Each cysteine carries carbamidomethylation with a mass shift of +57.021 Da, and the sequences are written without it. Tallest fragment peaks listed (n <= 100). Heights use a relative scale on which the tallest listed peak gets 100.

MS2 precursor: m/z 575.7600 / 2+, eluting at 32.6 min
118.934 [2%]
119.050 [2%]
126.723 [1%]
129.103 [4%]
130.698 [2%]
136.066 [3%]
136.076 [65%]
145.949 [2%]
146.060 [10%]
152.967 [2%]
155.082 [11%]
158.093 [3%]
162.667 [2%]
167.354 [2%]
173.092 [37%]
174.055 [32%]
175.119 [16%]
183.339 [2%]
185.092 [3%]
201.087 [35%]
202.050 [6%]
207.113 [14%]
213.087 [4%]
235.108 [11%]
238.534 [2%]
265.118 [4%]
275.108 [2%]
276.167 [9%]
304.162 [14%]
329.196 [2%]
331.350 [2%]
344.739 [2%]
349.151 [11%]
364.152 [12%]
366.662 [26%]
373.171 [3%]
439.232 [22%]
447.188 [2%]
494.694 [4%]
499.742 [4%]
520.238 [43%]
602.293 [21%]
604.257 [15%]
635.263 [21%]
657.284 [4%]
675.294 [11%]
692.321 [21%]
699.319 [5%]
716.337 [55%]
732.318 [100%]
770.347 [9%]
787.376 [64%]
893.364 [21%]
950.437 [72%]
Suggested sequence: AEYANYYTR
Chance of being right: 99%
Other contenders: n/a
Modifications: none
Molecular formula: C52H71N13O17
Monoisotopic mass: 1149.5091 Da
Error: -3.2 ppm
Intensity explained: 55%
From protein: Splicing factor 3B subunit 1 (SF3B1, O75533)
Residues the ladder does not order: A1-E2
Peak labels:
136.076,imm Y
158.093,y1-NH3
173.092,a2
175.119,y1
201.087,b2
207.113,internal YA-CO
235.108,internal YA
265.118,internal YT
276.167,y2
349.151,internal YAN
364.152,b3
439.232,y3
602.293,y4
699.319,y5-NH3
716.337,y5
770.347,y6-NH3
787.376,y6
950.437,y7

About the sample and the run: Taxon: Homo sapiens. MS2 fragmentation method: HCD.